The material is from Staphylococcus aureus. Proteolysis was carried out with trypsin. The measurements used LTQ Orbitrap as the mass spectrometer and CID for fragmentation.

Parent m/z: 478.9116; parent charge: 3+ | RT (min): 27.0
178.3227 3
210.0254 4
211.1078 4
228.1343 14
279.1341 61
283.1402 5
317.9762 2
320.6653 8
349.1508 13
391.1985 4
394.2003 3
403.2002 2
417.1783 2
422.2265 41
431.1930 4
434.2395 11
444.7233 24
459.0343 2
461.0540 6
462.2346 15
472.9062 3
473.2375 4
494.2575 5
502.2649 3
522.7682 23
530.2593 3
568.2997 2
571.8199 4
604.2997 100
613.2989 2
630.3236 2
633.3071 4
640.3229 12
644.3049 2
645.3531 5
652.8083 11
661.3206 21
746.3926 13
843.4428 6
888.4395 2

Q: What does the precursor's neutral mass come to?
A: 1433.713 Da, i.e. (m/z − 1.00728) × 3.

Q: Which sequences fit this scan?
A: LNYGVTFPMHQK (almost certain)

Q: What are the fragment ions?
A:
- 211.11: b2-NH3
- 228.13: b2
- 320.67: y5++
- 391.20: b3
- 394.20: y6++
- 403.20: y10+++
- 431.19: b4-NH3
- 444.72: y7++
- 472.91: parent-H2O+++
- 473.24: parent-NH3+++
- 494.26: y8++
- 522.77: y9++
- 530.26: b5-NH3
- 604.30: y10++
- 630.32: b6-H2O
- 640.32: y5
- 652.81: y11-NH3++
- 661.32: y11++
- 888.44: y7